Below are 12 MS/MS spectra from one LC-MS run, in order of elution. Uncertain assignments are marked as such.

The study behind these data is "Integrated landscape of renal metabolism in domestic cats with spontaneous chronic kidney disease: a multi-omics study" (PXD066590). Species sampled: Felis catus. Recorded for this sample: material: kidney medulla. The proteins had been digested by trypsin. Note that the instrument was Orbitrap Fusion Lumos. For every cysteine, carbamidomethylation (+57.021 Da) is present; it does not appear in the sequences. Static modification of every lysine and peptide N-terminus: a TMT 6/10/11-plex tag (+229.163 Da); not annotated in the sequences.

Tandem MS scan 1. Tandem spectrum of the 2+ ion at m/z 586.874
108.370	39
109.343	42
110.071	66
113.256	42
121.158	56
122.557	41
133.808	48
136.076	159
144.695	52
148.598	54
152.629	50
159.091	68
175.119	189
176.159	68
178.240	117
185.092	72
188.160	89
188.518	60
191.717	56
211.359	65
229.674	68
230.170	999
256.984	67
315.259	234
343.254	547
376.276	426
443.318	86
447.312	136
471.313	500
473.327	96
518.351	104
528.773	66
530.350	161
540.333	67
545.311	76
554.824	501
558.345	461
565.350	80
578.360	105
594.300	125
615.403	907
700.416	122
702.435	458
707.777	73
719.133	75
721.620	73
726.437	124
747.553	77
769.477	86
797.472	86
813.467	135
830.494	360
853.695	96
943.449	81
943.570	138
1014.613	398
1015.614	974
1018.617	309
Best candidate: LQSPAAK
Probability: 99%
Bonds covered: 6 of 6
Protein match: Periplakin (PPL, A0ABI7WEE3)
Residues: 841-847
Measured neutral mass: 1171.733 Da
Interpreted peaks:
* 185.092 = internal SP
* 230.170 = whole tag
* 315.259 = a1
* 343.254 = b1
* 376.276 = y1
* 443.318 = a2
* 447.312 = y2
* 471.313 = b2
* 518.351 = y3
* 530.350 = a3
* 540.333 = b3-H2O
* 558.345 = b3
* 578.360 = precursor-NH3^2
* 615.403 = y4
* 702.435 = y5
* 726.437 = b5
* 769.477 = a6
* 797.472 = b6
* 813.467 = y6-NH3
* 830.494 = y6

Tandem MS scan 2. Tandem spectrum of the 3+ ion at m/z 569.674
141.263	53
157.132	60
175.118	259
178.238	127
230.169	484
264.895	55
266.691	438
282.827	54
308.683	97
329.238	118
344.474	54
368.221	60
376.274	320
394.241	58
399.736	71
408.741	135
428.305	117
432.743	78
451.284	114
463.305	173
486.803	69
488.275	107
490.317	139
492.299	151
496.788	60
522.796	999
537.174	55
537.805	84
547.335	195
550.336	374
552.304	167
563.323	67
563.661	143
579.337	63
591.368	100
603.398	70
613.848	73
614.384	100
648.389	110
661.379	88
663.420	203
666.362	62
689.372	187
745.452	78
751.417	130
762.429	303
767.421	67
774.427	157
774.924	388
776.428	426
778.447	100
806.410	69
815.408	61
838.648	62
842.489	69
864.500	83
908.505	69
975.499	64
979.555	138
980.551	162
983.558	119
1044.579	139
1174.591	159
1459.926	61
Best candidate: RTEISIDISSK
Probability: 99%
Bonds covered: 7 of 10
Protein match: Septin-type G domain-containing protein (SEPTIN9, A0ABI8A1R4)
Residues: 175-185
Measured neutral mass: 1706.000 Da
Interpreted peaks:
* 230.169 = whole tag
* 308.683 = b3^2
* 376.274 = y1
* 399.736 = b5-H2O^2
* 408.741 = b5^2
* 463.305 = y2
* 522.796 = b7^2
* 550.336 = y3
* 563.661 = precursor-H2O^3
* 579.337 = b8^2
* 613.848 = b9-H2O^2
* 663.420 = y4
* 778.447 = y5
* 1044.579 = b7

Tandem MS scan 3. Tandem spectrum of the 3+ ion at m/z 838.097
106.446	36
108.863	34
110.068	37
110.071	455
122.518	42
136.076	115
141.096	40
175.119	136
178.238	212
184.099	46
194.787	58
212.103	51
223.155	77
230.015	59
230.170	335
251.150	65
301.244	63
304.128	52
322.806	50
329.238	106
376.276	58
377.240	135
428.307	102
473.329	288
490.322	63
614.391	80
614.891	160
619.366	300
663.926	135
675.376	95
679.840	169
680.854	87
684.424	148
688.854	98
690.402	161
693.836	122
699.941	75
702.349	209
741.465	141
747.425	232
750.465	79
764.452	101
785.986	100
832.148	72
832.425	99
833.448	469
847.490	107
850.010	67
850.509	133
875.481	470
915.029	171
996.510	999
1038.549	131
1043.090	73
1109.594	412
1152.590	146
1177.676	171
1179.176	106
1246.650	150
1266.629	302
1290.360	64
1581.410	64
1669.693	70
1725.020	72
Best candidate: FIEAGQYNNHLYGTSVQSVR
Probability: 99%
Bonds covered: 14 of 19
Protein match: Disks large homolog 1 (DLG1, A0ABI7X870)
Residues: 813-832
Measured neutral mass: 2511.269 Da
Interpreted peaks:
* 110.071 = imm(H)
* 136.076 = imm(Y)
* 175.119 = y1
* 223.155 = internal HL-CO
* 230.170 = whole tag
* 251.150 = internal HL
* 377.240 = b1
* 490.322 = b2
* 619.366 = b3
* 675.376 = y6
* 680.854 = y12^2
* 690.402 = b4
* 693.836 = b10-NH3^2
* 702.349 = b10^2
* 747.425 = b5
* 832.425 = precursor-NH3^3
* 833.448 = y8
* 847.490 = a6
* 875.481 = b6
* 996.510 = y9
* 1038.549 = b7
* 1109.594 = y10
* 1152.590 = b8
* 1246.650 = y11
* 1266.629 = b9

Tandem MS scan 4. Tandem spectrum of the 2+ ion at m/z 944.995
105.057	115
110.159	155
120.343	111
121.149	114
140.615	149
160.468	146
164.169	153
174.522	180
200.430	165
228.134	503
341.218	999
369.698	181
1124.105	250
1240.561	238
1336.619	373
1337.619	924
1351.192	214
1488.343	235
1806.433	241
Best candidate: SYTCQVSNAVSSK
Probability: 60%
Measured neutral mass: 1887.975 Da
Interpreted peaks:
* 1240.561 = b9

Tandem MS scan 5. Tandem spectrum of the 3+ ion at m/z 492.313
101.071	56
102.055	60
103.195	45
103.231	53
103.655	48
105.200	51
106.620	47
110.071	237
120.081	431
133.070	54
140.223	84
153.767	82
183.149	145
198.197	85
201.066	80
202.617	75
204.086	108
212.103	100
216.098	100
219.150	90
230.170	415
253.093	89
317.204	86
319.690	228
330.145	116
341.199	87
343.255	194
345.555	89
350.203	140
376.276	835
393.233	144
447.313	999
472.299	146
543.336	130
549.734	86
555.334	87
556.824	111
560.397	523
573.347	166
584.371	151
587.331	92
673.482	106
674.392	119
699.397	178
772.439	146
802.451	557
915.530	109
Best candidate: LETTQILAK
Probability: 99%
Bonds covered: 8 of 8
Protein match: Short chain dehydrogenase/reductase family 39U member 1 (SDR39U1, A0ABI7Y8B1)
Residues: 83-91
Measured neutral mass: 1473.917 Da
Interpreted peaks:
* 101.071 = imm(Q)
* 102.055 = imm(E)
* 230.170 = whole tag
* 343.255 = b1
* 376.276 = y1
* 447.313 = y2
* 472.299 = b2
* 555.334 = b3-H2O
* 560.397 = y3
* 573.347 = b3
* 673.482 = y4
* 674.392 = b4
* 802.451 = b5
* 915.530 = b6

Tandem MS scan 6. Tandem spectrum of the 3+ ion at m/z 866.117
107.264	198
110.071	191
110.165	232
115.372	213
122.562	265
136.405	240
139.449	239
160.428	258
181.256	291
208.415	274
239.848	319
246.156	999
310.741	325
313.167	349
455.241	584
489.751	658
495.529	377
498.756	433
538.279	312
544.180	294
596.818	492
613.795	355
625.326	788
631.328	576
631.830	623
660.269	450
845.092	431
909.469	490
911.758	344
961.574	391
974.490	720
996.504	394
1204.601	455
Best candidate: NGSHVANSPVSIMVVQSEIGDAR
Probability: 90%
Bonds covered: 7 of 22
Protein match: Calponin-homology (CH) domain-containing protein (FLNB, A0ABI7YC43)
Residues: 2012-2034
Measured neutral mass: 2595.329 Da
Interpreted peaks:
* 110.071 = imm(H)
* 246.156 = y2
* 313.167 = b4^2
* 455.241 = b7^2
* 489.751 = b8-H2O^2
* 498.756 = b8^2
* 538.279 = b9-H2O^2
* 596.818 = b10^2
* 625.326 = b4
* 631.328 = b11-H2O^2
* 631.830 = b11-H2O^2+i
* 909.469 = b7
* 974.490 = y9
* 996.504 = b8
* 1204.601 = y11

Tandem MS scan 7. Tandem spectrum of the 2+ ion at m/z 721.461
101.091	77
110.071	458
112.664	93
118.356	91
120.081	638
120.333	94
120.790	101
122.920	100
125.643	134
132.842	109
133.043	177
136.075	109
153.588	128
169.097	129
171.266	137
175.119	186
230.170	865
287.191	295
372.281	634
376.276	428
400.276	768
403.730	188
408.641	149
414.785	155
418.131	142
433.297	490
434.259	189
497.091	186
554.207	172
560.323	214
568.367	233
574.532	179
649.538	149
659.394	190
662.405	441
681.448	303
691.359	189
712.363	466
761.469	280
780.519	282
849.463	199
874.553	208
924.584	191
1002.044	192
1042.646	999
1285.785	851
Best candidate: GLPALVTGAGK
Probability: 99%
Bonds covered: 7 of 10
Measured neutral mass: 1440.907 Da
Interpreted peaks:
* 169.097 = internal PA
* 230.170 = whole tag
* 287.191 = b1
* 372.281 = a2
* 376.276 = y1
* 400.276 = b2
* 433.297 = y2
* 568.367 = b4
* 662.405 = y5
* 681.448 = b5
* 761.469 = y6
* 780.519 = b6
* 874.553 = y7
* 1042.646 = y9

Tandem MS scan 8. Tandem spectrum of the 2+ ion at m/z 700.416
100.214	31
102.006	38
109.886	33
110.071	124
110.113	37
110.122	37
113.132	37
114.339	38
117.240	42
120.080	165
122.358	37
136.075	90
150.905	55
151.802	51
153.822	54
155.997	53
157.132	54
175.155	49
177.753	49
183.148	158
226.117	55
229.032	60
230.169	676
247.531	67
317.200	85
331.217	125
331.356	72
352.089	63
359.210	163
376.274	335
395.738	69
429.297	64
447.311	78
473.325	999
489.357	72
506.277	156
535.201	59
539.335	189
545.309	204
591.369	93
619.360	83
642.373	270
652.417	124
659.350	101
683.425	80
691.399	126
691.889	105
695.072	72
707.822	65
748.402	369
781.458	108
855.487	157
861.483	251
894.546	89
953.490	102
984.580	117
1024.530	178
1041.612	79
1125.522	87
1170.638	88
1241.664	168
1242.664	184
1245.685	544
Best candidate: EFLEIYK
Probability: 99%
Bonds covered: 6 of 6
Protein match: Fructose-1,6-bisphosphatase 1 (FBP1, A0ABI7WF20)
Residues: 327-333
Measured neutral mass: 1398.817 Da
Interpreted peaks:
* 120.080 = imm(F)
* 136.075 = imm(Y)
* 230.169 = whole tag
* 331.217 = a1
* 359.210 = b1
* 376.274 = y1
* 506.277 = b2
* 539.335 = y2
* 591.369 = a3
* 619.360 = b3
* 652.417 = y3
* 691.399 = precursor-H2O^2
* 691.889 = precursor-NH3^2
* 748.402 = b4
* 781.458 = y4
* 861.483 = b5
* 894.546 = y5
* 1041.612 = y6
Probable second peptide in the scan: SLDNFFAK, 2+, precursor 700.40. Ions: y2 447.311, b3 545.309, b4 659.350, y5 855.487, b6 953.490

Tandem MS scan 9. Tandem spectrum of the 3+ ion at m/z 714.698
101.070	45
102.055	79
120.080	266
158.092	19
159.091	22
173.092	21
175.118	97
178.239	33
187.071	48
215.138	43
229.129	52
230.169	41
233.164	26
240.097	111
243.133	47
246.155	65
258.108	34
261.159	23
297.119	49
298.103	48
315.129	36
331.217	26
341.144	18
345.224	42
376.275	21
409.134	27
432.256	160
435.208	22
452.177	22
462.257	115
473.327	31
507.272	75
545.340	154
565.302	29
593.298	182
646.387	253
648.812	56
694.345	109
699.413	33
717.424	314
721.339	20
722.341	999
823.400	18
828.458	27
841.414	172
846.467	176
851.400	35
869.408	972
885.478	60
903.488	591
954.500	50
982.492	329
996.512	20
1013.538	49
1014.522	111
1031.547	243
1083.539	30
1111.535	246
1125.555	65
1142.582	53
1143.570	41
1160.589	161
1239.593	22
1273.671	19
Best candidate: TMMEFLEQGEATLSVAR
Probability: 99%
Bonds covered: 16 of 16
Protein match: Fumarylacetoacetase-like C-terminal domain-containing protein (FAHD2A, A0ABI7Y0I2)
Residues: 69-85
Measured neutral mass: 2141.072 Da
Interpreted peaks:
* 101.070 = imm(Q)
* 102.055 = imm(E)
* 120.080 = imm(F)
* 158.092 = y1-NH3
* 173.092 = internal AT
* 175.118 = y1
* 187.071 = internal GE
* 215.138 = internal TL
* 229.129 = y2-NH3
* 230.169 = whole tag
* 233.164 = internal FL-CO
* 240.097 = internal EQ-H2O
* 243.133 = internal LE
* 246.155 = y2
* 258.108 = internal EQ
* 261.159 = internal FL
* 297.119 = internal EQG-H2O
* 315.129 = internal EQG
* 331.217 = b1
* 345.224 = y3
* 432.256 = y4
* 462.257 = b2
* 507.272 = y10-H2O^2
* 545.340 = y5
* 565.302 = a3
* 593.298 = b3
* 646.387 = y6
* 694.345 = a4
* 699.413 = y7-H2O
* 717.424 = y7
* 722.341 = b4
* 828.458 = y8-H2O
* 841.414 = a5
* 846.467 = y8
* 851.400 = b5-H2O
* 869.408 = b5
* 885.478 = y9-H2O
* 903.488 = y9
* 954.500 = a6
* 982.492 = b6
* 1013.538 = y10-H2O
* 1014.522 = y10-NH3
* 1031.547 = y10
* 1083.539 = a7
* 1111.535 = b7
* 1142.582 = y11-H2O
* 1143.570 = y11-NH3
* 1160.589 = y11
* 1239.593 = b8
* 1273.671 = y12

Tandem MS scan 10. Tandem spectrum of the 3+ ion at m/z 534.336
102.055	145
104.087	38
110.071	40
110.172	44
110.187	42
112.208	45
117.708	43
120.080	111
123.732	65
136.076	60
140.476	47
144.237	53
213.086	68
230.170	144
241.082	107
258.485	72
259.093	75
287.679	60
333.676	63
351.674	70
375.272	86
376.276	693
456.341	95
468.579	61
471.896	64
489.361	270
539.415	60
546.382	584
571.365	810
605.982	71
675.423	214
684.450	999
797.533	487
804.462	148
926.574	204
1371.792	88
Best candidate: LIDLLEEGLK
Probability: 99%
Bonds covered: 8 of 9
Protein match: Arginine--tRNA ligase, cytoplasmic (WWC1, A0ABI7YVE8)
Residues: 1611-1620
Measured neutral mass: 1599.986 Da
Interpreted peaks:
* 102.055 = imm(E)
* 230.170 = whole tag
* 241.082 = internal EE-H2O
* 259.093 = internal EE
* 376.276 = y1
* 456.341 = b2
* 489.361 = y2
* 546.382 = y3
* 571.365 = b3
* 675.423 = y4
* 684.450 = b4
* 797.533 = b5
* 804.462 = y5
* 926.574 = b6

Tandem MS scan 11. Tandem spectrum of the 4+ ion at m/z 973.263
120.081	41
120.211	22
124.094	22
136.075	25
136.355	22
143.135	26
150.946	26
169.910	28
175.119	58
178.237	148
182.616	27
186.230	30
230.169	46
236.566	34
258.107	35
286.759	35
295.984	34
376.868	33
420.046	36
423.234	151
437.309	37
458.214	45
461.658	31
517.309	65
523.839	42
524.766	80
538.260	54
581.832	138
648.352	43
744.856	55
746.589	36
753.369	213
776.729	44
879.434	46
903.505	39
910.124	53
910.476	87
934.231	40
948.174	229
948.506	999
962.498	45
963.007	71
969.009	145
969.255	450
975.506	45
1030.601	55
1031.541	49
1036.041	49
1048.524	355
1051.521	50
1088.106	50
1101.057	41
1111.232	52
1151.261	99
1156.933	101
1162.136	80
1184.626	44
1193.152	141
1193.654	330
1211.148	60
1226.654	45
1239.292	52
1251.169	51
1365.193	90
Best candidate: SSRPEFDWRDPLLLEEQLTADEILIRDTFR
Probability: 90%
Bonds covered: 10 of 29
Protein match: Glutaryl-CoA dehydrogenase, mitochondrial (GCDH, A0ABI8ARR6)
Residues: 43-72
Measured neutral mass: 3889.023 Da
Interpreted peaks:
* 120.081 = imm(F)
* 175.119 = y1
* 230.169 = whole tag
* 423.234 = y3
* 437.309 = internal PLLL
* 458.214 = internal DWR
* 517.309 = y8^2
* 524.766 = b7^2
* 538.260 = y4
* 581.832 = y9^2
* 744.856 = b10-NH3^2
* 753.369 = b10^2
* 776.729 = b17^3
* 903.505 = y7-NH3
* 910.124 = b21^3
* 910.476 = y15^2
* 948.174 = y23^3
* 963.007 = b14-NH3^2
* 969.009 = precursor-NH3^4
* 969.255 = precursor-NH3^4+i
* 1031.541 = y17^2
* 1036.041 = b15^2
* 1048.524 = b7
* 1193.152 = y20^2
* 1193.654 = y20^2+i

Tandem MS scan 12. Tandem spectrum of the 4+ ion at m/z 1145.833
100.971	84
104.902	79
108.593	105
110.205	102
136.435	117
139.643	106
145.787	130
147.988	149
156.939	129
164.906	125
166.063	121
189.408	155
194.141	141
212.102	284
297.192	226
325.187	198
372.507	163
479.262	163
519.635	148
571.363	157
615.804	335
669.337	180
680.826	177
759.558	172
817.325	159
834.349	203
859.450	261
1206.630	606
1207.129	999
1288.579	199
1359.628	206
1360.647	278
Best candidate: LLDQCENQELEAPGGIATPPVYGQLLALYLLHNDMNNAR
Probability: 60%
Measured neutral mass: 4579.303 Da
Interpreted peaks:
* 212.102 = internal PGG
* 325.187 = internal PGGI
* 571.363 = b3
* 680.826 = y11^2
* 817.325 = y7-NH3
* 834.349 = y7
* 859.450 = b5
* 1206.630 = y21^2
* 1207.129 = y21^2+i
* 1359.628 = b9
* 1360.647 = y11